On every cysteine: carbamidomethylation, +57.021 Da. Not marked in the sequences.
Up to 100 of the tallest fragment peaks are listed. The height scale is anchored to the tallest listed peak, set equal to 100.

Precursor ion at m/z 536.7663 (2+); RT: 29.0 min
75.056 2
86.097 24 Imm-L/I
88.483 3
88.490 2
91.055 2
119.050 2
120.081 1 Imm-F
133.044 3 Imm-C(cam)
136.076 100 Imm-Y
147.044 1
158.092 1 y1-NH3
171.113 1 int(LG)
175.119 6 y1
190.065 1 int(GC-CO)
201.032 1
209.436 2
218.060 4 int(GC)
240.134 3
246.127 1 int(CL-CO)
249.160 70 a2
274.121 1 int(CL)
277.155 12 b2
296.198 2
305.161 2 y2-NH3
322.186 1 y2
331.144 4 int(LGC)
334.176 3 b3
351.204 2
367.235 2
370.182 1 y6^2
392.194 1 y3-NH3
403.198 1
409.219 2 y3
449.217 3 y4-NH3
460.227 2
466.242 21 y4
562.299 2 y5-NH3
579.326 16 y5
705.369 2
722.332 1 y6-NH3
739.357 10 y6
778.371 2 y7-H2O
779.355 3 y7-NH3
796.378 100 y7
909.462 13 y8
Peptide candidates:
#1 YLGCLGSFR (99%)
Formula: C48H73N13O13S | Matched intensity: 94% | Source protein: Vitamin K-dependent protein S (PROS1, A0A384D6Q6) | Precursor neutral mass: 1071.518 Da

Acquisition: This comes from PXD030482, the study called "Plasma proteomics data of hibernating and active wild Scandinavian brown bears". This one is from Ursus arctos arctos. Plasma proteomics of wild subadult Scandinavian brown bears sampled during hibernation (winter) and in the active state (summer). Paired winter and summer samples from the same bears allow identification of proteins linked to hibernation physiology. Conditions of this sample: material: blood plasma (EDTA); extract: 50K MWCO filter permeate. Peptides were produced with trypsin as the protease. For these measurements the instrument was Q Exactive HF and fragmentation was done by HCD.